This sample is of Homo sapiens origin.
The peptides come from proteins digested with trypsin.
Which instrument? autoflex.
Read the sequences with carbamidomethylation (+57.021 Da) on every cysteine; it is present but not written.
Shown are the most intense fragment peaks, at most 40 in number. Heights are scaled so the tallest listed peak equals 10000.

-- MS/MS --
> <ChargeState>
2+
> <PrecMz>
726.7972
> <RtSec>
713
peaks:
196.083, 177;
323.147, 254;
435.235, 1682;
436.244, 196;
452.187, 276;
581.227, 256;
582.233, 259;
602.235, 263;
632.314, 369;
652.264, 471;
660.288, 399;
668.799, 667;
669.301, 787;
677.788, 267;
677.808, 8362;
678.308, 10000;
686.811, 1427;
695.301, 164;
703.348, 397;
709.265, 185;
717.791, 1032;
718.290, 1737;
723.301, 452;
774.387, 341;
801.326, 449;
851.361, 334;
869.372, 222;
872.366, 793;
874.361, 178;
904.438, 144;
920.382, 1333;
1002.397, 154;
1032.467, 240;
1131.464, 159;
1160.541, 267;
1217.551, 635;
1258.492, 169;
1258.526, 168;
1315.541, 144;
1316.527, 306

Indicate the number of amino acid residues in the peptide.
Length: 12 residues.

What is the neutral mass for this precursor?
Taking the proton mass 1.00728 off the m/z and then multiplying by 2 gives 1451.580 Da.

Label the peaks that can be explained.
* 435.235 = y3
* 602.235 = y4
* 801.326 = y6
* 872.366 = y7
* 1258.526 = y10
* 1315.541 = y11
* 323.147 = b3
* 452.187 = b4
* 581.227 = b5
* 652.264 = b6
* 723.301 = b7
* 851.361 = b8
* 632.314 = y5-H3PO4
* 703.348 = y6-H3PO4
* 774.387 = y7-H3PO4
* 1032.467 = y9-H3PO4
* 1160.541 = y10-H3PO4
* 1217.551 = y11-H3PO4
* 920.382 = b9-H3PO4
* 677.808 = p-H3PO4 2+
* 717.791 = p-H2O 2+
* 718.290 = p-NH3 2+
* 678.308 = p-H3PO4 2+ 13C

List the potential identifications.
HGQEEAAQS[Phospho]PYR
Estimated probability: 99%